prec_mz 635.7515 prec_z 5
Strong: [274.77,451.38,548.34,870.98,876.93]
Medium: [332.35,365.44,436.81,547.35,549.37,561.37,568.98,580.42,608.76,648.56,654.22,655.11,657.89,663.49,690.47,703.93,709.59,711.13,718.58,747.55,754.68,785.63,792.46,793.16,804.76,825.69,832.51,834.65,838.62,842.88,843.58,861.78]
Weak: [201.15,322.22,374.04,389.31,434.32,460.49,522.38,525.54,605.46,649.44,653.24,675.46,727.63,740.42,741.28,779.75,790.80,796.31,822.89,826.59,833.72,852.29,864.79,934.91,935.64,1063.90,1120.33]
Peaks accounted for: 274.77 = y2++, 332.35 = y3++, 451.38 = y1, 525.54 = y7++, 547.35 = b2, 548.34 = y2, 549.37 = y2 isotope, 648.56 = b3, 649.44 = b3 isotope, 663.49 = y3, 718.58 = y10-H2O++, 727.63 = y10++, 747.55 = b4, 754.68 = b8++, 825.69 = y12-H2O++, 834.65 = y12++, 861.78 = b10++, 870.98 = y18-H2O+++, 876.93 = y18+++, 1063.90 = b13++, 1120.33 = b14++
Proposed peptides: {"(+304.21)-ELTVQK(+304.21)AETLM(+15.99)QELDGTDPK(+304.21)": "almost certain"}
Molecular formula: C116[13C]21H232N33[15N]3O46S | Calculated monoisotopic mass: 3173.7258 Da | Matched intensity: 53% | Backbone bonds with an ion: 10 of 19 | Source protein: Cholesin (Chlsn, Q5I0E3) | Measured neutral mass: 3173.721 Da

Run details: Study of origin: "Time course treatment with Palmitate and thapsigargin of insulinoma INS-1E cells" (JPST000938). Sample source (organism): Rattus rattus. Sample conditions: material: INS-1E insulinoma cells; strain: INS-1E. Protease for the digest: trypsin. Fragment spectra were generated by CID and measured on LTQ Orbitrap Velos. Fragments were measured at unit resolution, so match them within 0.5 m/z.